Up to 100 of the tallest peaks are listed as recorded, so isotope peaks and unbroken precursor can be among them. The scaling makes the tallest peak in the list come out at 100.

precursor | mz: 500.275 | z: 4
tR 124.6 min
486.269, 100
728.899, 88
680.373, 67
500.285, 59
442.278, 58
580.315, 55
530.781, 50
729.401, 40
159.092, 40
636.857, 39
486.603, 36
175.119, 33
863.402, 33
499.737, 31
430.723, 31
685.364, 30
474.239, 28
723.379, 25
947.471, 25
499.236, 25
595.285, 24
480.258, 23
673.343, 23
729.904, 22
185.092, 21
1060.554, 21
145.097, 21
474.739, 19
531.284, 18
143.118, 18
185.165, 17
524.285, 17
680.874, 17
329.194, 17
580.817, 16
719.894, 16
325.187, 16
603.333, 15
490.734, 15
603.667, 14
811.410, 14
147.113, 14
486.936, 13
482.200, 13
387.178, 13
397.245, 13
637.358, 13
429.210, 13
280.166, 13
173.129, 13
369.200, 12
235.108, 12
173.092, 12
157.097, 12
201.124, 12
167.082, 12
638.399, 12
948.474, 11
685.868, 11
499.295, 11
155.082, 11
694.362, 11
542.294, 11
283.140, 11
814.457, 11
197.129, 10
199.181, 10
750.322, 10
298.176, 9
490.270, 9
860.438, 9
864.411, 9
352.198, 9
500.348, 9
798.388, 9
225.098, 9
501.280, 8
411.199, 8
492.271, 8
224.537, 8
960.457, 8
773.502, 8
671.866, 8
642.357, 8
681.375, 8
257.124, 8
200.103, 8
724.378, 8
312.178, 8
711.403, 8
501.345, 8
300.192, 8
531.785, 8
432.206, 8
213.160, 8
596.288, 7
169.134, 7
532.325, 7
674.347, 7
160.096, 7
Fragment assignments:
145.097  a2
155.082  b2-H2O
157.097  internal PS-CO
167.082  internal PS-H2O
173.092  b2
173.129  internal SL-CO
175.119  y1
185.092  internal PS
185.165  internal LV-CO
200.103  internal QA
201.124  internal SL
213.160  internal LV
225.098  internal SH
257.124  internal QAG
280.166  internal IPS-H2O
283.140  b3-H2O
298.176  internal IPS
300.192  internal SLV
397.245  internal PSLV
411.199  b5-H2O
429.210  b5
430.723  y7 2+
474.239  y8 2+
474.739  y8 2+ 13C
480.258  y4
486.269  y13 3+
486.603  y13 3+ 13C
486.936  y13 3+ 13C2
524.285  b6-H2O
530.781  y9 2+
531.284  y9 2+ 13C
531.785  y9 2+ 13C2
542.294  b6
580.315  y10 2+
580.817  y10 2+ 13C
595.285  y5
596.288  y5 13C
636.857  y11 2+
637.358  y11 2+ 13C
671.866  y12-NH3 2+
680.373  y12 2+
680.874  y12 2+ 13C
681.375  y12 2+ 13C2
719.894  y13-H2O 2+
723.379  y6
724.378  y6 13C
728.899  y13 2+
729.401  y13 2+ 13C
729.904  y13 2+ 13C2
860.438  y7
947.471  y8
948.474  y8 13C
1060.554  y9
Shortlist:
1) ATQAGIPSLVISHKDFASR - firm
Mods: none
Elemental formula: C88H144N26O27
Share of listed intensity explained: 62%
Backbone bonds with an ion: 13 of 18
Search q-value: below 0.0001
Measured neutral mass: 1997.071 Da

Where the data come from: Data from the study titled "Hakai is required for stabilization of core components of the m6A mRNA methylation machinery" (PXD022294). The origin of the sample is Drosophila melanogaster. The proteins had been digested by trypsin. Peptides were fragmented with HCD and the spectra were recorded on Q Exactive Plus.